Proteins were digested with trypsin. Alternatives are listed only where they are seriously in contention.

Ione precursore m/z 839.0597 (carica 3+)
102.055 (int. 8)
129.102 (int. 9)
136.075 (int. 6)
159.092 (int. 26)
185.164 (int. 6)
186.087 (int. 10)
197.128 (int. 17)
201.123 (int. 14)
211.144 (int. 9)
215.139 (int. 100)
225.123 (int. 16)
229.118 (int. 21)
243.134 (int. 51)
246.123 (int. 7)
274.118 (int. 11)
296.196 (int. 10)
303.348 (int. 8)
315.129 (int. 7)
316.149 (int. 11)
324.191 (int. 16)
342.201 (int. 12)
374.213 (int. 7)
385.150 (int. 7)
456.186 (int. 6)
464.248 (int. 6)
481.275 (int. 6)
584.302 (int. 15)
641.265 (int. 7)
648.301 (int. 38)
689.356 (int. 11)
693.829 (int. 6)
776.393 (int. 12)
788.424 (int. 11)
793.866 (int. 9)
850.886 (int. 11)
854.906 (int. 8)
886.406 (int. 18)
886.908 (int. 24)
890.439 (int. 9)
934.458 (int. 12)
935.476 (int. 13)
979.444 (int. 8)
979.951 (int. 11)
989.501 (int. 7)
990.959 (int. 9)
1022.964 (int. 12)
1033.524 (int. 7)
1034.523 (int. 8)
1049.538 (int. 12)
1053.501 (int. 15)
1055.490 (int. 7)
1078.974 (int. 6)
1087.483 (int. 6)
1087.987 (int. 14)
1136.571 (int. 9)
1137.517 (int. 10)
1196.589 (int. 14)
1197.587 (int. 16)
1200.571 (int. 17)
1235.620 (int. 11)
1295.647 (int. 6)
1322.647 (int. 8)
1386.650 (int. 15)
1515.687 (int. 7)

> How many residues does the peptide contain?
Residues: 20.

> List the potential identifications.
  EIVT(fo)SWANAEWFYNKPEM(ox)QK (prob. 85%)

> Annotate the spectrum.
a1+ = 102.055; y1-H2O+ = 129.102; Y immonium = 136.075; W immonium = 159.092; int AN = 186.087; int VT(fo)-CO = 201.123; a2+ = 215.139; b2-H2O+ = 225.123; int VT(fo) = 229.118; b2+ = 243.134; int SW-CO = 246.123; int SW = 274.118; int NAE = 315.129; int VT(fo)S = 316.149; b3-H2O+ = 324.191; b3+ = 342.201; y5-CH4SO+ = 584.302; y5+ = 648.301; y10++ = 693.829; y6+ = 776.393; y12++ = 793.866; y13++ = 850.886; y14++ = 886.406; y14++ isotope = 886.908; y7+ = 890.439; y15++ = 979.444; y15++ isotope = 979.951; y8-CH4SO+ = 989.501; y16-CH4SO++ = 990.959; y16++ = 1022.964; y8+ = 1053.501; y17-CH4SO++ = 1055.490; y17-NH3++ = 1078.974; y17++ = 1087.483; y17++ isotope = 1087.987; y9-CH4SO+ = 1136.571; y9+ = 1200.571; y10-CH4SO+ = 1322.647; y10+ = 1386.650; y11+ = 1515.687

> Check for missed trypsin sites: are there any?
Missed sites: 0.

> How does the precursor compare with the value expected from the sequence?
The calculated m/z is 839.0581, so the error is +1.9 ppm.